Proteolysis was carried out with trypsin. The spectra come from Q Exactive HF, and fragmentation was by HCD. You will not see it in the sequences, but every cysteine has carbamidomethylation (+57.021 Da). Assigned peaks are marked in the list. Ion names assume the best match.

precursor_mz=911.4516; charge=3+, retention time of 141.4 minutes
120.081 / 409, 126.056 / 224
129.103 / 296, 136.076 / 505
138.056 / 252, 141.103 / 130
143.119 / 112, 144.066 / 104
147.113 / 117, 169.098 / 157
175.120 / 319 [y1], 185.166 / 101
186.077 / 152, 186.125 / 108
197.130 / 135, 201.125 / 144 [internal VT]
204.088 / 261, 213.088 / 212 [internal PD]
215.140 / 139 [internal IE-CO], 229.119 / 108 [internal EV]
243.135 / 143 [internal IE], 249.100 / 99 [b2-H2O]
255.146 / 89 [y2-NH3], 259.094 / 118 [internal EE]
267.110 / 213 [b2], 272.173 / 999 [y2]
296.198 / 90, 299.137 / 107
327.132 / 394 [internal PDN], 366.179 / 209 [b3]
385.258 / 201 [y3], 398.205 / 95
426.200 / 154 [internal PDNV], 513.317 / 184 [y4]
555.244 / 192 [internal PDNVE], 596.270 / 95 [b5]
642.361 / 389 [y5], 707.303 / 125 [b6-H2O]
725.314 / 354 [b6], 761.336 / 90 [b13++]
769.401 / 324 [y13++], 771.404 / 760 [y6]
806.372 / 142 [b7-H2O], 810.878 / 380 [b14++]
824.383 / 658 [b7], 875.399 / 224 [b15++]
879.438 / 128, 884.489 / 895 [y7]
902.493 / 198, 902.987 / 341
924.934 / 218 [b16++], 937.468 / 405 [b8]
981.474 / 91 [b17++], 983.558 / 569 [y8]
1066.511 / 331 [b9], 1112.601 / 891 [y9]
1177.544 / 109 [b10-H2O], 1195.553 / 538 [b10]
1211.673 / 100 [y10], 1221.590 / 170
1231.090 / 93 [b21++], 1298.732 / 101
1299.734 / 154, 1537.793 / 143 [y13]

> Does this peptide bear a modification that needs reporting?
No, none.

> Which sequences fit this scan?
1) EHVTEEVIEEPDNVEVIEEQIPR: 99%